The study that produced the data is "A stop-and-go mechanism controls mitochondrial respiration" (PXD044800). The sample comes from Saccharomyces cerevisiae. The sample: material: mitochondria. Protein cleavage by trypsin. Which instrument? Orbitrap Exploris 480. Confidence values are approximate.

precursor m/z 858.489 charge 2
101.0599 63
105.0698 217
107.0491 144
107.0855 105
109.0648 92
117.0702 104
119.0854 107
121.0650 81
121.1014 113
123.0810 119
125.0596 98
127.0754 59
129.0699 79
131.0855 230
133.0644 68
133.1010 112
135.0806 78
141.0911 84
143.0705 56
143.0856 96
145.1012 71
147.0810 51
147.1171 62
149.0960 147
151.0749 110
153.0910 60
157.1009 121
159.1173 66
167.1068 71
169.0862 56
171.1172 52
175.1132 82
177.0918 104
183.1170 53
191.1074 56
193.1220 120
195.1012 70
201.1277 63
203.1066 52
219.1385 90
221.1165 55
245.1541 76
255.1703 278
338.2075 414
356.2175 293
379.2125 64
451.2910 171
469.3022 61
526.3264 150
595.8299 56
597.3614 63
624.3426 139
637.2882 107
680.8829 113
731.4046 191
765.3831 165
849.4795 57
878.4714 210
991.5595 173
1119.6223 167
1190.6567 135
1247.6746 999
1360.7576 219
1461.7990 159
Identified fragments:
y3	379.2125
y5	637.2882
y6	765.3831
y7	878.4714
y8	991.5595
y9	1119.6223
y10	1190.6567
y10^2	595.8299
y11	1247.6746
y11^2	624.3426
y12	1360.7576
y12^2	680.8829
y13	1461.7990
y13^2	731.4046
b2	255.1703
b3	356.2175
b4	469.3022
b5	526.3264
b6	597.3614
b3-18	338.2075
b4-18	451.2910
prec-18^2	849.4795
ID: (+27.99)-IITIGAQLLKEEGFR (confidence 80%) or something unlisted (confidence 20%)
Measured neutral mass: 1714.963 Da